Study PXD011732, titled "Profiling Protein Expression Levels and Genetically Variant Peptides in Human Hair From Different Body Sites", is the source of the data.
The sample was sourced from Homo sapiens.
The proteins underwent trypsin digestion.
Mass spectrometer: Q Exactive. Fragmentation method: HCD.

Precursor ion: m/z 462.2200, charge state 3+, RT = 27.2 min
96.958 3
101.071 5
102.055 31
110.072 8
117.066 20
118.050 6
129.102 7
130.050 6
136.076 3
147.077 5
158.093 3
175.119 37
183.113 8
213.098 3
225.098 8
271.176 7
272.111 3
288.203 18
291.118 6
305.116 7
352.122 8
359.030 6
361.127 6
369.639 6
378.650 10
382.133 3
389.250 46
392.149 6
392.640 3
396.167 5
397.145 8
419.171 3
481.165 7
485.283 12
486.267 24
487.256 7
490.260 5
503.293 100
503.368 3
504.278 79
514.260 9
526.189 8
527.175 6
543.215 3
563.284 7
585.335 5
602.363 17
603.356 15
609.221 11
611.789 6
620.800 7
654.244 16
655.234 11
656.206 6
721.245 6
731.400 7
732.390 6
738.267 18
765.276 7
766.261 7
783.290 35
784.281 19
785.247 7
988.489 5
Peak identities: 102.055 [immonium E]; 110.072 [immonium H]; 117.066 [a(1)]; 158.093 [y(1)-NH3]; 175.119 [y(1)]; 271.176 [y(2)-NH3]; 288.203 [y(2)]; 389.250 [y(3)]; 392.149 [b(6)++]; 485.283 [y(4)-H2O]; 486.267 [y(4)-NH3]; 503.293 [y(4)]; 585.335 [y(5)-NH3]; 602.363 [y(5)]; 611.789 [y(10)-H2O++]; 620.800 [y(10)++]; 654.244 [b(5)]; 731.400 [y(6)]; 765.276 [b(6)-H2O]; 766.261 [b(6)-NH3]; 783.290 [b(6)]
Candidate: (+57.02)-SNHEEEVNTLR (prob. 80%) or SNH(+57.02)EEEVNTLR (prob. 5%)
These differ only in where the modification sits.
Precursor neutral mass: 1383.638 Da